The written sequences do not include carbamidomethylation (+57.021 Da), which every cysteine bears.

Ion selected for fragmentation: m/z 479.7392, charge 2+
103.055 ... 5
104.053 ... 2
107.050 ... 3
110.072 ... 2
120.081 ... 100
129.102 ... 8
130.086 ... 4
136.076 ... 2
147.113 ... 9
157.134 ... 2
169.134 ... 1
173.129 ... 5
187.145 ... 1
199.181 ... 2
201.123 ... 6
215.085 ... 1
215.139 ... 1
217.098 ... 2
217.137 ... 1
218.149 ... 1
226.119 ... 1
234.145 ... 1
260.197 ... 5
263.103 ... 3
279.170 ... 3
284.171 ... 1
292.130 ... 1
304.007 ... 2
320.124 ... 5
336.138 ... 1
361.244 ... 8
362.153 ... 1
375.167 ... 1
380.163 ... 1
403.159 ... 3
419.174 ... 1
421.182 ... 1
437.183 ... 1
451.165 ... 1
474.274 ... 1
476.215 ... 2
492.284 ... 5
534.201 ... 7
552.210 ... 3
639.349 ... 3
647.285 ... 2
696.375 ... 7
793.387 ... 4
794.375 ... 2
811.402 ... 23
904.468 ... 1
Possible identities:
1) FN[+0.9840]GFMTLK (99%)
Mods: deamidation on N2
Formula: C45H67N9O12S
Mass error: +0.9 ppm
Intensity explained: 75%
Neutral mass: 957.464 Da
Ion assignments:
| m/z | ion |
|---|---|
| 120.08 | immonium F |
| 811.40 | y7 |
| 147.11 | y1 |
| 361.24 | y3 |
| 129.10 | y1-H2O |
| 696.38 | y6 |
| 320.12 | b3 |
| 260.20 | y2 |
| 492.28 | y4 |
| 130.09 | y1-NH3 |
| 793.39 | y7-H2O |
| 263.10 | b2 |
| 639.35 | y5 |
| 794.38 | y7-NH3 |
| 104.05 | immonium M |
| 362.15 | internal FMT-H2O |
| 187.15 | internal TL-CO |
| 437.18 | internal GFMT |
| 215.14 | internal TL |
| 292.13 | a3 |
| 474.27 | y4-H2O |
| 451.17 | internal N[+0.9840]GFM |
| 380.16 | internal FMT |
| 336.14 | internal GFM |

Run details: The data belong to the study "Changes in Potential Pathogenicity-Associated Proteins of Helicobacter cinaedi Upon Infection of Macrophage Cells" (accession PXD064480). The biological material was derived from Helicobacter cinaedi CCUG 18818 = ATCC BAA-847. Proteome of Helicobacter cinaedi strain BAA-847 was profiled under standard culture conditions and after 24 h infection of M1-type macrophages derived from donor blood, to find proteins linked to pathogenicity and foam cell formation. Sample details: strain: ATCC BAA-847. The proteins were cleaved with trypsin. Data were collected on Q Exactive HF.